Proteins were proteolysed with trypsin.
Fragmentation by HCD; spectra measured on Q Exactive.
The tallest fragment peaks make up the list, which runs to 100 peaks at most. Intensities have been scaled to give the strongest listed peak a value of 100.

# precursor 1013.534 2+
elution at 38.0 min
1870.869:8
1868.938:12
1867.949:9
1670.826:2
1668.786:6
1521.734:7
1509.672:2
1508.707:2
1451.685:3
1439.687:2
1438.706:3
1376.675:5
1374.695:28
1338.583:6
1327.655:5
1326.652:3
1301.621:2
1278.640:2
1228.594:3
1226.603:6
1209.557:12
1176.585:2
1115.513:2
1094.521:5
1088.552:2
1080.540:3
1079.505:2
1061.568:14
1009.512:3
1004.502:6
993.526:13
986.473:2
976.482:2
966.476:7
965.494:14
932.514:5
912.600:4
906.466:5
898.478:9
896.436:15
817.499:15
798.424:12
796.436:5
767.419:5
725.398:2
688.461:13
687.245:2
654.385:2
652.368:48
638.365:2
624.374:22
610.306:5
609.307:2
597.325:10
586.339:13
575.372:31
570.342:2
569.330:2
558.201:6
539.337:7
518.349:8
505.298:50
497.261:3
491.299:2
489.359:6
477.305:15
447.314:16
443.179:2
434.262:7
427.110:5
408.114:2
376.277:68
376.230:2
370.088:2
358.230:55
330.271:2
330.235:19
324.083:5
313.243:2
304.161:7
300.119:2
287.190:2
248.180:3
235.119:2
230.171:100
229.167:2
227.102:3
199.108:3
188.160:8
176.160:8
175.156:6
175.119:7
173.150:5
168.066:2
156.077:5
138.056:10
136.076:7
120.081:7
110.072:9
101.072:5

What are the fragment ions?
230.171  intact tag
376.277  y1
358.230  b1
505.298  b2
652.368  b3
575.372  y4
1374.695  y11
624.374  a3
330.235  a1
447.314  y2
817.499  y6
477.305  a2
965.494  b6
1061.568  y8
688.461  y5
1209.557  b8
518.349  y3
120.081  imm F
558.201  internal-PTDED
932.514  y7
1094.521  b7
101.072  imm Q
199.108  internal-PT
1451.685  b10
687.245  internal-PTDEDE
1508.707  b11
443.179  internal-PTDE
1176.585  y9

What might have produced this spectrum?
- (tmt)-QFFPTDEDEIGAAK(tmt): very high, 99%

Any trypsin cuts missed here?
The peptide contains none.

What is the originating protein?
Prolyl 4-hydroxylase subunit alpha-2 (P4HA2, O15460), residues 121 to 134.